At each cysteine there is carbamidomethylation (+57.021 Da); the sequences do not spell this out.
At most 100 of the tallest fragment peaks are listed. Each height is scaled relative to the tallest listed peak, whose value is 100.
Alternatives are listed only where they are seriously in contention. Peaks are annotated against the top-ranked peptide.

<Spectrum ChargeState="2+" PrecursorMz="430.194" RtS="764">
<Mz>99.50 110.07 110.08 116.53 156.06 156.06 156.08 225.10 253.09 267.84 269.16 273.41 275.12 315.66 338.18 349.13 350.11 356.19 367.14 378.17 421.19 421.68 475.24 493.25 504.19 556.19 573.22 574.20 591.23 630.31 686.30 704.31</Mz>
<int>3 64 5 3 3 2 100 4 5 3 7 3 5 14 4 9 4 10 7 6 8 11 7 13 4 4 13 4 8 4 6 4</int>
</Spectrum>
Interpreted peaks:
156.08,y1 +H
269.16,y2 +I
356.19,y3 +S
493.25,y4 +H
630.31,y5 +H
315.66,y5^2
367.14,b3 +NDH
504.19,b4 +H
591.23,b5 +S
704.31,b6 +I
338.18,y3-H2O
475.24,y4-H2O
349.13,b3-H2O
350.11,b3-NH3
573.22,b5-H2O
574.20,b5-NH3
686.30,b6-H2O
421.19,prec-H2O^2
421.68,prec-NH3^2
225.10,int. HS
253.09,int. DH
275.12,int. HH
110.07,immonium H
Peptide call: NDHHSIH
Probability correct: 0.99
Runners-up: none close
Share of listed intensity explained: 91%; Bond coverage: 5 of 6; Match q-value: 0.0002; Observed mass: 858.373 Da; Order not fixed by the main ion series: N1-D2

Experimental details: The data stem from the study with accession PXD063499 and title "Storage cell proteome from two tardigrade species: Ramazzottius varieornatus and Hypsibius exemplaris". The study's record names Ramazzottius varieornatus and Hypsibius exemplaris. Two tardigrade species with different desiccation tolerance were compared by proteomics of their isolated storage cells, aiming to identify protein differences that could explain the tolerance disparity. Storage cells were isolated from starved adult animals of each species. The sample: material: storage cells; treatment: starved 48 h. Digestion of the proteins employed trypsin. Spectra from Orbitrap Exploris 480, fragmentation method HCD.